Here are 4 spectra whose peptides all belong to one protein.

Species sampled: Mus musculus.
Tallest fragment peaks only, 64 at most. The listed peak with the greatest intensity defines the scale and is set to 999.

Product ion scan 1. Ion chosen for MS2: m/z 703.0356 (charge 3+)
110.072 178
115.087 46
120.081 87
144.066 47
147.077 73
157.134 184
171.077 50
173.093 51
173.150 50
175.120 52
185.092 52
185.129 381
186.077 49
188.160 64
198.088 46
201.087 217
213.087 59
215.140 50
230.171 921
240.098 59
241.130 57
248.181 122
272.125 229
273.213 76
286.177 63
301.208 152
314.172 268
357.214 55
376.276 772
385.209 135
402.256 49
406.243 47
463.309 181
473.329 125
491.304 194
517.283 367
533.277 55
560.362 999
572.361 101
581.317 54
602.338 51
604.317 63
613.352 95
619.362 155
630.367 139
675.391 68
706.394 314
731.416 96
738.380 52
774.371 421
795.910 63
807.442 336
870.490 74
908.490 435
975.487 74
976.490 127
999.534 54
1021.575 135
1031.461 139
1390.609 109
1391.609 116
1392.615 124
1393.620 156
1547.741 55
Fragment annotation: {"376.276": "y1 +K[TMT6plex]", "463.309": "y2 +S", "560.362": "y3 +P", "675.391": "y4 +D", "795.910": "y11^2", "301.208": "b1 +[TMT6plex]-A", "402.256": "b2 +T", "517.283": "b3 +N[Deamidated]", "630.367": "b4 +L", "731.416": "b5 +T", "1547.741": "b11", "774.371": "b11^2", "870.490": "b6-17", "999.534": "b7-17", "273.213": "a1", "230.171": "tag ion"}
Top candidate: [TMT6plex]-ATN[Deamidated]LTREQC[Carbamidomethyl]QDPSK[TMT6plex], firm

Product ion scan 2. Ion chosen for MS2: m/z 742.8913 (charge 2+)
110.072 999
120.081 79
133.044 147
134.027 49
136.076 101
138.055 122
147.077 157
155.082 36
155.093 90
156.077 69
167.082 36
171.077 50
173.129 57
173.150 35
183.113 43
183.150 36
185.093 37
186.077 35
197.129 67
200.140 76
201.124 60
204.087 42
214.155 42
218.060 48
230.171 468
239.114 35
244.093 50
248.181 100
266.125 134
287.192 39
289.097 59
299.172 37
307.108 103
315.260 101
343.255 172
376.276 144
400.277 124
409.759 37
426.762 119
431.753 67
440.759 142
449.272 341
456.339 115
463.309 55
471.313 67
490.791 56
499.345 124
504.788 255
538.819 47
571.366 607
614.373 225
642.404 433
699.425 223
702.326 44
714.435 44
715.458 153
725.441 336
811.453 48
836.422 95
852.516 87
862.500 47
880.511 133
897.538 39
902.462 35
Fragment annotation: {"147.077": "y1 +Q", "307.108": "y2 +C[Carbamidomethyl]", "343.255": "b1 +[TMT6plex]-L", "456.339": "b2 +L", "571.366": "b3 +N[Deamidated]", "642.404": "b4 +A", "880.511": "b6 +TH", "440.759": "b6^2", "504.788": "b7^2 +Q", "289.097": "y2-18", "725.441": "b5-18", "862.500": "b6-18", "431.753": "b6-18^2", "315.260": "a1", "852.516": "a6", "218.060": "internal-GC[Carbamidomethyl]", "239.114": "internal-TH", "266.125": "internal-HQ", "299.172": "internal-QIG", "110.072": "imm. H", "133.044": "imm. C(cam)", "230.171": "tag ion"}
Top candidate: [TMT6plex]-LLN[Deamidated]ATHQIGC[Carbamidomethyl]Q, firm

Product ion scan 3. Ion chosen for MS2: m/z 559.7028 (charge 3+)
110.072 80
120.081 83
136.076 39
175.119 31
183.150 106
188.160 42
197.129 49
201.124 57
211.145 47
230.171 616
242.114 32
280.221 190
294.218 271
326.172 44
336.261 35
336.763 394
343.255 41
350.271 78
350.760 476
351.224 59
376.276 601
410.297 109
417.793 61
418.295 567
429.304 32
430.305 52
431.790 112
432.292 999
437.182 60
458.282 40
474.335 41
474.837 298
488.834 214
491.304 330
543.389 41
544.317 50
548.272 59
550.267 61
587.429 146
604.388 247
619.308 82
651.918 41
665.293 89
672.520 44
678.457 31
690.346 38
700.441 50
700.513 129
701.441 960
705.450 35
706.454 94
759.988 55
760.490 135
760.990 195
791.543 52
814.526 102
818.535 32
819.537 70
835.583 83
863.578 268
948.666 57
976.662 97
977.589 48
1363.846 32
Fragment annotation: {"376.276": "y1 +K[TMT6plex]", "491.304": "y2 +N[Deamidated]", "604.388": "y3 +L", "701.441": "y4 +P", "351.224": "y4^2", "814.526": "y5 +I", "977.589": "y6 +Y", "587.429": "b1 +[TMT6plex]-K[TMT6plex]", "294.218": "b1^2", "700.513": "b2 +I", "350.760": "b2^2", "863.578": "b3 +Y", "432.292": "b3^2", "976.662": "b4 +I", "488.834": "b4^2", "672.520": "a2", "835.583": "a3", "948.666": "a4", "183.150": "internal-IP-28", "211.145": "internal-IP", "326.172": "internal-PLN[Deamidated]", "136.076": "imm. Y", "230.171": "tag ion"}
Top candidate: [TMT6plex]-K[TMT6plex]IYIPLN[Deamidated]K[TMT6plex], firm

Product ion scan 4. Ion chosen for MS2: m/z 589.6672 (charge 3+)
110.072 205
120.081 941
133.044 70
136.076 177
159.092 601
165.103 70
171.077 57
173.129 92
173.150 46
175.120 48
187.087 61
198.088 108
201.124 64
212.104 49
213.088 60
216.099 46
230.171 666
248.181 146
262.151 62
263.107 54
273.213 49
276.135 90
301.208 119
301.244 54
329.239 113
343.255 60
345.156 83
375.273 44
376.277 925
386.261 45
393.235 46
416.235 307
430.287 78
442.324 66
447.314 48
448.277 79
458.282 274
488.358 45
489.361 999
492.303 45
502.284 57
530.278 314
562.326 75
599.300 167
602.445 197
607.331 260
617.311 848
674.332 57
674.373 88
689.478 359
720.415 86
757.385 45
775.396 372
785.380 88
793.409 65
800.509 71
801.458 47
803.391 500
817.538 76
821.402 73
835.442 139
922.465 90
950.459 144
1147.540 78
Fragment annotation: {"376.277": "y1 +K[TMT6plex]", "489.361": "y2 +L", "602.445": "y3 +I", "689.478": "y4 +S", "817.538": "y5 +Q", "301.208": "b1 +[TMT6plex]-A", "416.235": "b2 +N[Deamidated]", "530.278": "b3 +N", "617.311": "b4 +S", "803.391": "b5 +W", "950.459": "b6 +F", "800.509": "y5-17", "599.300": "b4-18", "785.380": "b5-18", "1147.540": "b8-18", "273.213": "a1", "502.284": "a3", "775.396": "a5", "922.465": "a6", "173.129": "internal-SI-28", "198.088": "internal-QS-18", "201.124": "internal-SI", "216.099": "internal-QS", "276.135": "internal-FQ", "120.081": "imm. F", "159.092": "imm. W", "230.171": "tag ion"}
Top candidate: [TMT6plex]-AN[Deamidated]NSWFQSILK[TMT6plex], firm

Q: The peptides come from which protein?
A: Nicastrin (Ncstn, P57716).

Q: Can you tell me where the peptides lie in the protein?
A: KIYIPLNK (38-45), LLNATHQIGCQ (52-62), ANNSWFQSILK (528-538), ATNLTREQCQDPSK (577-590).

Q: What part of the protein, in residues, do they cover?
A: Of the 708 residues in the protein, the peptides cover 44, or 6%.